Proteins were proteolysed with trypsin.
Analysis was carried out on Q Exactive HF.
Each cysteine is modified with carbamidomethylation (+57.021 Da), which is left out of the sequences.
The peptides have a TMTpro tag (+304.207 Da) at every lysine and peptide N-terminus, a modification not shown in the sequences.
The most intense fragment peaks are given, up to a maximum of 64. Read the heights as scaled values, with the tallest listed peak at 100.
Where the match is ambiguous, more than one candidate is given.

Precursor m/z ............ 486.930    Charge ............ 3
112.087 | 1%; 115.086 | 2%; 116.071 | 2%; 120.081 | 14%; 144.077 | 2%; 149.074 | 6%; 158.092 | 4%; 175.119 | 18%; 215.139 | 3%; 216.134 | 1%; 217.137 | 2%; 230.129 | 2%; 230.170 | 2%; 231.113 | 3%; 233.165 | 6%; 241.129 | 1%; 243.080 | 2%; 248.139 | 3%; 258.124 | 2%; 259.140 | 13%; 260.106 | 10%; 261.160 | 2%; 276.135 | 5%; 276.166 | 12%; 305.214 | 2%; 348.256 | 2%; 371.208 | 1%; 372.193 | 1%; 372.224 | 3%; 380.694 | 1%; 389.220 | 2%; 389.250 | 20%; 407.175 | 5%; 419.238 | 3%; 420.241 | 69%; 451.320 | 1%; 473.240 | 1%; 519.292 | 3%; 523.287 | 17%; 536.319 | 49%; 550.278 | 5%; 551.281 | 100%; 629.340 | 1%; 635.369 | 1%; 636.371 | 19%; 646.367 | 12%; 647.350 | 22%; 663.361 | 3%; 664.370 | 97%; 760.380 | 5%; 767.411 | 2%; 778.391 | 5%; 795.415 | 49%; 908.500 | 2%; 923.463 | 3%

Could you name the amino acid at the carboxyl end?
R, that is, arginine.

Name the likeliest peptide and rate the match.
DMIMQFITR
Probability: 0.99

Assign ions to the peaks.
175.119 (y1), 276.166 (y2), 389.250 (y3), 536.319 (y4), 908.500 (y7), 420.241 (b1), 551.281 (b2), 664.370 (b3), 923.463 (b5), 158.092 (y1-NH3), 259.140 (y2-NH3), 372.224 (y3-NH3), 519.292 (y4-NH3), 647.350 (y5-NH3), 778.391 (y6-NH3), 523.287 (a2), 636.371 (a3), 215.139 (internal IT), 233.165 (internal FI-CO), 248.139 (internal QF-CO), 260.106 (internal MQ), 261.160 (internal FI), 276.135 (internal QF), 389.220 (internal QFI), 407.175 (internal MQF), 112.087 (imm. R-NH3), 120.081 (imm. F), 305.214 (whole tag)

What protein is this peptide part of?
Dynamin-3 (Dnm3, Q08877), residues 158 to 166.

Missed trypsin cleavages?
None present.